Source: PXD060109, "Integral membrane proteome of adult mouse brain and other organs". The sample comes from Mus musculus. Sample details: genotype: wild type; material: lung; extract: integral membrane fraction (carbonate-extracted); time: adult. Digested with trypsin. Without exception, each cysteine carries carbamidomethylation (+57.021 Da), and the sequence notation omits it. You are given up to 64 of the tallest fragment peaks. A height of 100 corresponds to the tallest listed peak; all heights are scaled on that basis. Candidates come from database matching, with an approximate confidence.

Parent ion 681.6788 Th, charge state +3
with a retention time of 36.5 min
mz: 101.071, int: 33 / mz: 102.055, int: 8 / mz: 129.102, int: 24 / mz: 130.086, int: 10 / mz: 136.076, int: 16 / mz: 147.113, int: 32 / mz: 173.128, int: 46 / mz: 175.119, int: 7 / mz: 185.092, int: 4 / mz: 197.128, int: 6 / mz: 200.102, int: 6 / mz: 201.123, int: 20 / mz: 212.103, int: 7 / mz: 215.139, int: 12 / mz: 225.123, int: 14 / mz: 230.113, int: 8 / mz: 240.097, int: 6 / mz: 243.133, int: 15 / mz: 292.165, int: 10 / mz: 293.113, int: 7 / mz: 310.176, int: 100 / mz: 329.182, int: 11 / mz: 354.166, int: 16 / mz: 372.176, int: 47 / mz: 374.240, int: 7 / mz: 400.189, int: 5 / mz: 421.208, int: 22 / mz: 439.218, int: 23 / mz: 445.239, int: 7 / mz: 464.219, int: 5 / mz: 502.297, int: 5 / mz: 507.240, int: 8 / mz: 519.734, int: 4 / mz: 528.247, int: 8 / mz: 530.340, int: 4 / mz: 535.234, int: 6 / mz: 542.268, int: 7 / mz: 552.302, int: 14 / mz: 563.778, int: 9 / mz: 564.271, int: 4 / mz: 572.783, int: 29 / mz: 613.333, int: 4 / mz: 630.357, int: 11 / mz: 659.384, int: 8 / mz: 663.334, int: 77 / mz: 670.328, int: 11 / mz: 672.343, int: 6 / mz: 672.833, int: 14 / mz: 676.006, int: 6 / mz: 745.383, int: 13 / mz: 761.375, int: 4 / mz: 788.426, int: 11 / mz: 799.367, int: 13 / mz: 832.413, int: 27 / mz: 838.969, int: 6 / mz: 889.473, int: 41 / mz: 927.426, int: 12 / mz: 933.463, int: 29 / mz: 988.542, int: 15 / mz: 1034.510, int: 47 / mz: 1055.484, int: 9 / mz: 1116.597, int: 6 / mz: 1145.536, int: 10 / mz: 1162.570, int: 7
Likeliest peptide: ERQQQEQQVTEENLRK 99%
Chemical formula: C82H139N29O32; Share of listed intensity explained: 28%; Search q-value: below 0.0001; Precursor neutral mass: 2042.015 Da; Stretches of unproven order: E1-Q4, N13-R15
Explained peaks:
101.071 imm Q
102.055 a_1
129.102 y_1-H2O
130.086 y_1-NH3
147.113 y_1
400.189 b_6^2
445.239 y_7^2
464.219 b_7^2
519.734 b_8-NH3^2
528.247 b_8^2
530.340 y_4
542.268 b_4
659.384 y_5
670.328 b_5
676.006 precursor-NH3^3
788.426 y_6
799.367 b_6
889.473 y_7
927.426 b_7
988.542 y_8
1055.484 b_8
1116.597 y_9
Probably mixed in: SLQTTSDQQNIK [z=2] - b_2 201.123, b_3 329.182, y_3 374.240, y_4 502.297, y_5 630.357, y_6 745.383, y_7 832.413, y_8 933.463, y_9 1034.510, y_10 1162.570